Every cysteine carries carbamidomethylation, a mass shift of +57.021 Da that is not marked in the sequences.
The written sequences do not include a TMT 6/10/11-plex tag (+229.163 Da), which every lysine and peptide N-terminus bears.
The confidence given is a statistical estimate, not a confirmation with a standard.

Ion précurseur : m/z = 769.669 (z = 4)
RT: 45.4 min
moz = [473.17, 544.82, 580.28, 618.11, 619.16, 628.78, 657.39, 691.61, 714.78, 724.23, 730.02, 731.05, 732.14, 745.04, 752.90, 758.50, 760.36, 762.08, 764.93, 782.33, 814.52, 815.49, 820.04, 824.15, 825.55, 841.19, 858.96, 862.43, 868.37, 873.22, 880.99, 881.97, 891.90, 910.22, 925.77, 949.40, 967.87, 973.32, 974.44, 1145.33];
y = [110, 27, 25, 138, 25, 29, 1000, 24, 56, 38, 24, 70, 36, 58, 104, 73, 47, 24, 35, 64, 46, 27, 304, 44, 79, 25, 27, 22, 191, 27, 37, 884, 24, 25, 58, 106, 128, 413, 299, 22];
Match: ATTDNSPSSKAEDGPAKEEPK
Assignment confidence: 99%
Alternatives: n/a
Calculated mass: 3074.6543 Da; Bond coverage: 7 of 20; From protein: Neuromodulin (Gap43, P06837); Neutral mass: 3074.647 Da
Assigned peaks:
m/z 473.17: y2
m/z 580.28: y6++
m/z 618.11: b4
m/z 619.16: b4 iso1
m/z 628.78: y7++
m/z 657.39: y8++
m/z 724.23: b10++
m/z 752.90: y15+++
m/z 820.04: y17+++
m/z 868.37: b19+++
m/z 881.97: b13++
m/z 910.22: b14++

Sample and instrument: Origin (species): Mus musculus. Proteins were subjected to digestion with trypsin. Fragmentation = CID. Fragment tolerance: 0.5 m/z.